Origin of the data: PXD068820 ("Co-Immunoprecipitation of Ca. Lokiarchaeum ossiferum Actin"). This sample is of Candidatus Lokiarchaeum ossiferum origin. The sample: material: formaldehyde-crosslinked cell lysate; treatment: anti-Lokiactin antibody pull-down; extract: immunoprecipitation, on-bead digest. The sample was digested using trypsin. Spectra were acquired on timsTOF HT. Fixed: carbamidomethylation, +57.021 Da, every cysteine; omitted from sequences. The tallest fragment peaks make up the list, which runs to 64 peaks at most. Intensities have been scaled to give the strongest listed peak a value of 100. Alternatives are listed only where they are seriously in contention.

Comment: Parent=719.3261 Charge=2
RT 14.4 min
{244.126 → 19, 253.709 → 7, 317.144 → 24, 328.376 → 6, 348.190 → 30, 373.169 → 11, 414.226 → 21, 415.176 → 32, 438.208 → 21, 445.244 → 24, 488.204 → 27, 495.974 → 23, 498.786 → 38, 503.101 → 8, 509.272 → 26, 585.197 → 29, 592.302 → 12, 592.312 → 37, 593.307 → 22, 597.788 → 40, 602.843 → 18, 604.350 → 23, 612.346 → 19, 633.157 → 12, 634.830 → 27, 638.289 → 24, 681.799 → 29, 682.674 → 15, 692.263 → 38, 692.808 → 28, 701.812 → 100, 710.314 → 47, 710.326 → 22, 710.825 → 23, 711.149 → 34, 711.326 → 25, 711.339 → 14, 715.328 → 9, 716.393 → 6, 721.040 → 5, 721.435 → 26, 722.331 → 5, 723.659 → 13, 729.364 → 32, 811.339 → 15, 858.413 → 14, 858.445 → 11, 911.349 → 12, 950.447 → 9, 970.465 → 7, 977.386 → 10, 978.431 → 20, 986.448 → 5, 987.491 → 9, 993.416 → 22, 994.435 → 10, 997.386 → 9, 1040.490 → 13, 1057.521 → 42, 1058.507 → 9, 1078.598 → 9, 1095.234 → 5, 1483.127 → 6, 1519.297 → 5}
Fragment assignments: 348.190 y3 +SNK, 445.244 y4 +P, 592.312 y5 +F, 729.364 y6 +H, 1057.521 y9 +AEQ, 597.788 y10^2 +H, 993.416 b8, 244.126 y2-NH3, 1040.490 y9-NH3, 692.263 b6-NH3, 488.204 b8-H2O^2, 710.326 p-H2O^2, 710.825 p-NH3^2, 711.326 p-NH3^2 M+1
Possible peptides:
#1 ENHAEQHFPSNK, very likely
Modified residues: none; Chemical formula: C61H88N20O21; Calculated monoisotopic mass: 1436.6433 Da; Precursor error: -3.9 ppm; Explained intensity: 30%; Backbone bonds with an ion: 6 of 11; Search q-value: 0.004; Protein: Dihydromethanophenazine:CoB--CoM heterodisulfide reductase subunit D (NEF87_004857, A0ABY6HYH4); Location: 455-466; Taxon: Candidatus Lokiarchaeum; Stretches of unproven order: E1-N2, A4-Q6, S10-K12